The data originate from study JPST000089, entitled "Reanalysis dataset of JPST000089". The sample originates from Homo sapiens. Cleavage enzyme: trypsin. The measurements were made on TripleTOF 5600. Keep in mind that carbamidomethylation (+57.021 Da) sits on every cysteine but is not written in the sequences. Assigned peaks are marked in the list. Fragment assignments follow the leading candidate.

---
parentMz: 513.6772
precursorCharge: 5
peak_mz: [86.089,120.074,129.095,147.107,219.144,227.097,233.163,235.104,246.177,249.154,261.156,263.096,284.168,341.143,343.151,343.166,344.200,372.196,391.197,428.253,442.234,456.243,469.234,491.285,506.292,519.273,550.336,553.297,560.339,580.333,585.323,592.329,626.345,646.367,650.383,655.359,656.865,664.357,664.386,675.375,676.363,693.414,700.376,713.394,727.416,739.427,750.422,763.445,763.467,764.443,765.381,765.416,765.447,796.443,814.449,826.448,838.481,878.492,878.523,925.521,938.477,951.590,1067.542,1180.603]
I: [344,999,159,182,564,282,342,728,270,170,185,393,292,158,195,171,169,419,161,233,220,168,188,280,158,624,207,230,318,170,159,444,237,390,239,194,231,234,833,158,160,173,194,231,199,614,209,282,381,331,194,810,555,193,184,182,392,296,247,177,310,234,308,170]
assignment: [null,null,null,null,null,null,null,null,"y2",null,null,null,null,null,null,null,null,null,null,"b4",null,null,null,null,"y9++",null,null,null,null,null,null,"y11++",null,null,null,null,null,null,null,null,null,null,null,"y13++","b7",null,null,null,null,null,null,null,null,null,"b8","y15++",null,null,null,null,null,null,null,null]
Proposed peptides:
  LKGEIDASVPELEGDLRGPQVDVK (probable)
Calculated monoisotopic mass: 2563.3493 Da
Precursor error: +0.1 ppm
Matched intensity: 10%
Protein match: Neuroblast differentiation-associated protein AHNAK (AHNAK, Q09666)
Protein positions: 1795-1818
Protein's organism: Homo sapiens